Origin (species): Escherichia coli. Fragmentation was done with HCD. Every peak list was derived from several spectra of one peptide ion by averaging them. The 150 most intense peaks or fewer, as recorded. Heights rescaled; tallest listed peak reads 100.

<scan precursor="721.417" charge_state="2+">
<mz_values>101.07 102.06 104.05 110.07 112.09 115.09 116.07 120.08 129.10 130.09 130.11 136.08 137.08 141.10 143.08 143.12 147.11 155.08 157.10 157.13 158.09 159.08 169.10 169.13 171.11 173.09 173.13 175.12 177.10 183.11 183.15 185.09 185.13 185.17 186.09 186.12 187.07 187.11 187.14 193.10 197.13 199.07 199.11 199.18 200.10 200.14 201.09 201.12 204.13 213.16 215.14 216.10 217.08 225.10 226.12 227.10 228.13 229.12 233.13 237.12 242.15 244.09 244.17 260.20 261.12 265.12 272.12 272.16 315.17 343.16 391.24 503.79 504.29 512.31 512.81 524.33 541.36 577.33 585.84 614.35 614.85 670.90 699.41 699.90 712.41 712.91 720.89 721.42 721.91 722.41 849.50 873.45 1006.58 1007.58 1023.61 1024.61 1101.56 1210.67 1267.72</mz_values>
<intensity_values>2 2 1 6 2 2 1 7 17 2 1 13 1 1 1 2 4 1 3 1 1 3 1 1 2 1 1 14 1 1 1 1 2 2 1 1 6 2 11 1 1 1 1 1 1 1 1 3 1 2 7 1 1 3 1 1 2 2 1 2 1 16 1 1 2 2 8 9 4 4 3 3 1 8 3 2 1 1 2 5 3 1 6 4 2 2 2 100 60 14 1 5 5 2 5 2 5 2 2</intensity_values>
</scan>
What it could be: {"TIGFPTANVPLRR": "secure"}
Formula: C65H108N20O17
Calculated monoisotopic mass: 1440.8201 Da
Share of listed intensity explained: 61%
Bond coverage: 6 of 12
Source protein: Bifunctional riboflavin kinase/FMN adenylyltransferase (ribF, P0AG40)
Species: Escherichia coli
Fragment ions:
y1	175.12
y4	541.36
y9	1023.61
y9(2+)	512.31
y10(2+)	585.84
y11(2+)	614.35
y12(2+)	670.90
b2	215.14
b3	272.16
b12	1267.72
y1-NH3	158.09
y4-NH3	524.33
y9-NH3	1006.58
y9-NH3(2+)	503.79
y10-NH3(2+)	577.33
y11-NH3	1210.67
b2-H2O	197.13
a2	187.14
a3	244.17
p-H2O(2+)	712.41
p-NH3(2+)	712.91
p(2+)	721.42
imm. R-NH3	112.09
imm. F	120.08
y9-NH3(2+) iso1	504.29
y9(2+) iso1	512.81
y11(2+) iso1	614.85
p(2+) iso1	721.91
p(2+) iso2	722.41
y9-NH3 iso1	1007.58
y9 iso1	1024.61